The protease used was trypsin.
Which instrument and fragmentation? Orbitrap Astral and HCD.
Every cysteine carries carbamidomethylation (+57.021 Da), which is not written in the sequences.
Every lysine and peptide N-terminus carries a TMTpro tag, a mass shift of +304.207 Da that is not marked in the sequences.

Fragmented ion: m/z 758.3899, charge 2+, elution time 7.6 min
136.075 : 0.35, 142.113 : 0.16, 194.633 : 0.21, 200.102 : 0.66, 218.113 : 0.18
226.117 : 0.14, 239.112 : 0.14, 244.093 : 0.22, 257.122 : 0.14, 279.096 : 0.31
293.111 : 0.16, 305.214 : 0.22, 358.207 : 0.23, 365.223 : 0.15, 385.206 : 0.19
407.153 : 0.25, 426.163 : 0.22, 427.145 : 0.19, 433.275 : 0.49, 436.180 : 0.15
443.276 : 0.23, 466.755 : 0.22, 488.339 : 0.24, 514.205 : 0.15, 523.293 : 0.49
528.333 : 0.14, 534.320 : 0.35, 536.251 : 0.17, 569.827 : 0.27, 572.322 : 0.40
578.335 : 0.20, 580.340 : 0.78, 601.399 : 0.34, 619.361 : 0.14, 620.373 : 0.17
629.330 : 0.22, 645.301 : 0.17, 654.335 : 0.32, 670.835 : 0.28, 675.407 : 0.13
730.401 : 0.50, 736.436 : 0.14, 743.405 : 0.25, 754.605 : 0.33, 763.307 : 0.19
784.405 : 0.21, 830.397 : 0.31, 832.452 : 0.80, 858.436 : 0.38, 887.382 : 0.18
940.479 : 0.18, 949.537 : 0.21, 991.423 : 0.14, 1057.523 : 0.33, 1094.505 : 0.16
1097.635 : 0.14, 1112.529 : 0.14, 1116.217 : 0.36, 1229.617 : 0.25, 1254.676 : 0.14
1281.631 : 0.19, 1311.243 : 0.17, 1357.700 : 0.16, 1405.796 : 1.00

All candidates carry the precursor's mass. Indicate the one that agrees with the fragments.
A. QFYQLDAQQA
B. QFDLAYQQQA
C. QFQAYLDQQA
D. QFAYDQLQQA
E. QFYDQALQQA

E, that is, QFYDQALQQA. The number of matched b and y ions is 4 for A, 3 for B, 3 for C, 4 for D and 6 for E.

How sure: 99%
Fragment assignments: immonium Y at 136.075 | y2-H2O at 200.102 | y2 at 218.113 | tag ion at 305.214 | b1 at 433.275 | b2 at 580.340 | b3 at 743.405 | b4 at 858.436 | b6 at 1057.523 | b8-NH3 at 1281.631